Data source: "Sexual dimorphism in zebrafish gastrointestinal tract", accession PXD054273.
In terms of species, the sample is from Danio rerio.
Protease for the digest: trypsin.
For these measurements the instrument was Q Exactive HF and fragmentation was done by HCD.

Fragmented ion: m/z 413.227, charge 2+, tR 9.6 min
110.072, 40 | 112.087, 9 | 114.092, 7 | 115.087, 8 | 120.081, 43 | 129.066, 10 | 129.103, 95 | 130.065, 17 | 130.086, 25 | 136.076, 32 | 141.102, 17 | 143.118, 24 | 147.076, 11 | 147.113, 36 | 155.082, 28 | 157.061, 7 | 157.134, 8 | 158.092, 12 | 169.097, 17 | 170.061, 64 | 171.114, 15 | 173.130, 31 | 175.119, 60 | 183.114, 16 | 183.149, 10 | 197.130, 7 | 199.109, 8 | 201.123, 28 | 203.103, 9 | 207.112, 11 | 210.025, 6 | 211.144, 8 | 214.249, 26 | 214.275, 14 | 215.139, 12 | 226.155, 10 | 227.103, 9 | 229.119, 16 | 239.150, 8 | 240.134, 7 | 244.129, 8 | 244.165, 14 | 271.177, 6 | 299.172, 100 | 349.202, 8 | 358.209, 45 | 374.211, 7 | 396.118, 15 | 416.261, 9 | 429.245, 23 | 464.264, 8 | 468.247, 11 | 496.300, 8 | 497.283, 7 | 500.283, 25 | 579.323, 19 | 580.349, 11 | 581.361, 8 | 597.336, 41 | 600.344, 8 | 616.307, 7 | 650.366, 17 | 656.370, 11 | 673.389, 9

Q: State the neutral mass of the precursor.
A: Using (m/z − 1.00728) × 2, the mass is 824.439 Da.

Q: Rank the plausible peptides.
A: LDPAAPGGK - 99%

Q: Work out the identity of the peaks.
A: y(1)-H2O = 129.103, y(1)-NH3 = 130.086, y(1) = 147.113, a(2) = 201.123, b(2) = 229.119, internal-PAA = 240.134, y(3)-NH3 = 244.129, y(7)++ = 299.172, y(4) = 358.209, y(5) = 429.245, b(5) = 468.247, y(6) = 500.283, y(7) = 597.336

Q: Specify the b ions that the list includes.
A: b2 and b5.

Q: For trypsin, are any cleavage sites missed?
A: No, none.